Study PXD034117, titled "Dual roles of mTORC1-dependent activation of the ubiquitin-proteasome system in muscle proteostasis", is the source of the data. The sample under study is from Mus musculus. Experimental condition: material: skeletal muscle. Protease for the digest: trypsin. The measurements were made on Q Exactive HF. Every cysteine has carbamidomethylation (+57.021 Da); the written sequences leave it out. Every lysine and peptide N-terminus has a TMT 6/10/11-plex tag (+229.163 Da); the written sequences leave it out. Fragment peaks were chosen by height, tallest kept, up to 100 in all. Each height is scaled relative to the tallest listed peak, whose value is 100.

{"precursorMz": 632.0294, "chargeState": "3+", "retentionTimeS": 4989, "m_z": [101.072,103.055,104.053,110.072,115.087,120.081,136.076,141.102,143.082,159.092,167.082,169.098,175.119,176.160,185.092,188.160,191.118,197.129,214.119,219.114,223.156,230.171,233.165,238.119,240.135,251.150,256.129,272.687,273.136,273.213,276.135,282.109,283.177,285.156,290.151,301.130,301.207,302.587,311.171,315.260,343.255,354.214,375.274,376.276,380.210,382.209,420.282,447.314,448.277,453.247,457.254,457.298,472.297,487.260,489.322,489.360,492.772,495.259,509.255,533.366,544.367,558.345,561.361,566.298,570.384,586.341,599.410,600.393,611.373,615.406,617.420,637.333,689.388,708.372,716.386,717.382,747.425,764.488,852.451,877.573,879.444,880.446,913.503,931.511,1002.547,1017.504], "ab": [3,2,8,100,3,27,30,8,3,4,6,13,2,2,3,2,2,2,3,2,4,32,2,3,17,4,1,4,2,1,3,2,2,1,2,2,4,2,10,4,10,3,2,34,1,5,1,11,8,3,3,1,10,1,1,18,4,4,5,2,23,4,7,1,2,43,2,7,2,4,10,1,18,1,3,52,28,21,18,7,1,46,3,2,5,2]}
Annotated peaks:
| m/z | ion |
|---|---|
| 101.07 | immonium Q |
| 104.05 | immonium M |
| 110.07 | immonium H |
| 120.08 | immonium F |
| 136.08 | immonium Y |
| 223.16 | int. HL-CO |
| 230.17 | cleaved tag |
| 251.15 | int. HL |
| 273.14 | int. YH-CO |
| 276.14 | int. FQ |
| 301.13 | int. YH |
| 315.26 | a1 |
| 343.26 | b1 |
| 376.28 | y1 |
| 472.30 | b2 |
| 489.36 | y2 |
| 509.26 | b6++ |
| 558.35 | a3 |
| 586.34 | b3 |
| 599.41 | y3-H2O |
| 600.39 | y3-NH3 |
| 617.42 | y3 |
| 689.39 | a4 |
| 717.38 | b4 |
| 764.49 | y4 |
| 852.45 | a5 |
| 877.57 | y5 |
| 880.45 | b5 |
| 1017.50 | b6 |
Suggested sequence: LENMYHLFQLK (very high)
Molecular formula: C83[13C]8H142N18[15N]2O21S; Error: +4.0 ppm; Matched intensity: 68%; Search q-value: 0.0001; Protein match: Spectrin beta chain, erythrocytic (Sptb, P15508); Observed mass: 1893.066 Da; Order not fixed by the main ion series: none